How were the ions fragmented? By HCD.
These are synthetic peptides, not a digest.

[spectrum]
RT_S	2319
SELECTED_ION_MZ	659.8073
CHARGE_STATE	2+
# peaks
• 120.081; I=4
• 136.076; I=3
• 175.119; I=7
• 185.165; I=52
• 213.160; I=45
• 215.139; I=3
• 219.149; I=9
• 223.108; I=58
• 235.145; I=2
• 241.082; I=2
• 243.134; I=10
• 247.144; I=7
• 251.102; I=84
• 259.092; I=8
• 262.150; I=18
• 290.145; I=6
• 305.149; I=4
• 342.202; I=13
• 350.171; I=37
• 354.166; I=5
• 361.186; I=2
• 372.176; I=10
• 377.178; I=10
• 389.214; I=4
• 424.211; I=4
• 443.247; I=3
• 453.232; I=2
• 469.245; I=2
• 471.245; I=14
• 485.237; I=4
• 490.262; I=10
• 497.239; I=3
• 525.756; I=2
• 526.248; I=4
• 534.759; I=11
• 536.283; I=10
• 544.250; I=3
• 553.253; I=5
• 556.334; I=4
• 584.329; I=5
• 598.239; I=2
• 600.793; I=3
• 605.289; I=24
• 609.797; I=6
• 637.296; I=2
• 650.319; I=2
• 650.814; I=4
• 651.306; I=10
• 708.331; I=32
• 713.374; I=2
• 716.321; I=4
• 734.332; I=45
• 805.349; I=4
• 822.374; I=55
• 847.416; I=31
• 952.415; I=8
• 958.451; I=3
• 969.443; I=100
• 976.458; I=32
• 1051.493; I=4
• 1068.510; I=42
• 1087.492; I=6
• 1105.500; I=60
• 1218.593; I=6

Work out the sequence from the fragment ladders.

Precursor m/z = 659.8073, charge = 2+, neutral mass = 1317.600 Da.

y series, C-terminal residue first, counted from water plus a proton (19.018):
y1 175.119: +156.101 = R
y2 290.145: +115.026 = D
y3 389.214: +99.069 = V
y4 536.283: +147.069 = F
y5 651.306: +115.023 = D
y6 708.331: +57.025 = G
y7 822.374: +114.043 = N
y8 969.443: +147.069 = F
y9 1068.510: +99.067 = V
Subtract the last y ion from the whole peptide (MH+): 250.10 = tentatively S + Y, order unknown

From the N-terminus, the b series, with one proton (1.007) as its origin:
b2 251.102: +250.095 = tentatively S + Y, order unknown
b3 350.171: +99.069 = V
b4 497.239: +147.068 = F

Partial sequence: [250.095]VFNGDFVDR.

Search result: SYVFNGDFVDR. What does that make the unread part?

250.095 = SY (calculated 250.095)
The peptide's calculated mass is 1317.599 Da.

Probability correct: 0.99
Interpreted peaks: 175.119 is y1, 290.145 is y2, 389.214 is y3, 536.283 is y4, 651.306 is y5, 708.331 is y6, 822.374 is y7, 969.443 is y8, 1068.510 is y9, 534.759 is y9++, 251.102 is b2, 350.171 is b3, 497.239 is b4, 805.349 is y7-NH3, 952.415 is y8-NH3, 1051.493 is y9-NH3, 525.756 is y9-H2O++, 526.248 is y9-NH3++, 223.108 is a2, 469.245 is a4, 219.149 is internal VF-CO, 247.144 is internal VF, 361.186 is internal VFN, 120.081 is immonium F, 136.076 is immonium Y